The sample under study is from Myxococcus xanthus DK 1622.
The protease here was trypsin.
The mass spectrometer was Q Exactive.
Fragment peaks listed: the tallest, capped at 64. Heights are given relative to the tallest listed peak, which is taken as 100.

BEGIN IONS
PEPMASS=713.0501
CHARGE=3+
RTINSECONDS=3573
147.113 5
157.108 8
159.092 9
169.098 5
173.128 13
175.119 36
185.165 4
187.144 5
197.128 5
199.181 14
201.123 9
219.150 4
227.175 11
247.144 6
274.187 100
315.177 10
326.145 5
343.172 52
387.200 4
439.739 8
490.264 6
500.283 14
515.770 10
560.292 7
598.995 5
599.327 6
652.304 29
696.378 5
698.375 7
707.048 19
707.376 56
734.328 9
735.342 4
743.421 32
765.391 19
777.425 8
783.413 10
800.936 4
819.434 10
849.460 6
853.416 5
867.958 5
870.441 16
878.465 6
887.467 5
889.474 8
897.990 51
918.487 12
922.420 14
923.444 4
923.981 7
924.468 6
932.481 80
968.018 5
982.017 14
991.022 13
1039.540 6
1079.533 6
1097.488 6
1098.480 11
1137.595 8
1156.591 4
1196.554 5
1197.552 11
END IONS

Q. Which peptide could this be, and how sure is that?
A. RGEPPDLLTSALSSGRPEVR
How sure: very strong
Other possibilities: none close

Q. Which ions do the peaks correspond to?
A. 175.12 = y1, 274.19 = y2, 500.28 = y4, 887.47 = y8, 743.42 = y14(2+), 800.94 = y15(2+), 849.46 = y16(2+), 897.99 = y17(2+), 599.00 = y17(3+), 991.02 = y19(2+), 343.17 = b3, 652.30 = b6, 765.39 = b7, 878.47 = b8, 439.74 = b8(2+), 490.26 = b9(2+), 1137.60 = b11, 819.43 = b16(2+), 867.96 = b17(2+), 932.48 = b18(2+), 982.02 = b19(2+), 157.11 = y1-18, 696.38 = y6-17, 783.41 = y7-17, 870.44 = y8-17, 889.47 = y17-17(2+), 326.15 = b3-17, 560.29 = b11-18(2+), 315.18 = a3, 707.05 = precursor-18(3+), 707.38 = precursor-17(3+), 173.13 = internal-LS-28, 199.18 = internal-LL-28, 201.12 = internal-LS, 227.18 = internal-LL, 599.33 = y17(3+) 13C